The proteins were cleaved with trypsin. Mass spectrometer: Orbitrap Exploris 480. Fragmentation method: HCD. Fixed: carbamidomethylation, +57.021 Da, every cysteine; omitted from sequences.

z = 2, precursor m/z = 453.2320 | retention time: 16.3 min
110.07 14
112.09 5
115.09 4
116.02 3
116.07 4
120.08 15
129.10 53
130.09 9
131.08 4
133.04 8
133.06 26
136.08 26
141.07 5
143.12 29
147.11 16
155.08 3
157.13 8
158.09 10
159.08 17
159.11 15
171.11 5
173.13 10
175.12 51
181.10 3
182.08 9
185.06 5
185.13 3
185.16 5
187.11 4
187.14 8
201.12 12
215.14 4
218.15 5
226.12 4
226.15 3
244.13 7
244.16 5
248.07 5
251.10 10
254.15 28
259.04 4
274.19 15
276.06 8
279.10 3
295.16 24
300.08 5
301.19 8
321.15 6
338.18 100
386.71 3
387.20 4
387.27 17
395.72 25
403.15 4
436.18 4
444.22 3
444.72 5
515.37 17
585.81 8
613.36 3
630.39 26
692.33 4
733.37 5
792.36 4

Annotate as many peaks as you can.
| m/z | ion |
|---|---|
| 112.09 | immonium R-NH3 |
| 133.04 | immonium C(cam) |
| 158.09 | y1-NH3 |
| 175.12 | y1 |
| 248.07 | a2 |
| 274.19 | y2 |
| 276.06 | b2 |
| 386.71 | y6-H2O²⁺ |
| 387.20 | y6-NH3²⁺ |
| 387.27 | y3 |
| 395.72 | y6²⁺ |
| 444.22 | parent-H2O²⁺ |
| 444.72 | parent-NH3²⁺ |
| 515.37 | y4 |
| 613.36 | y5-NH3 |
| 630.39 | y5 |

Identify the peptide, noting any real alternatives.
DCDKIVR
Estimated confidence: 99%

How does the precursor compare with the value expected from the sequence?
Expected m/z 453.2291; deviation +6.4 ppm.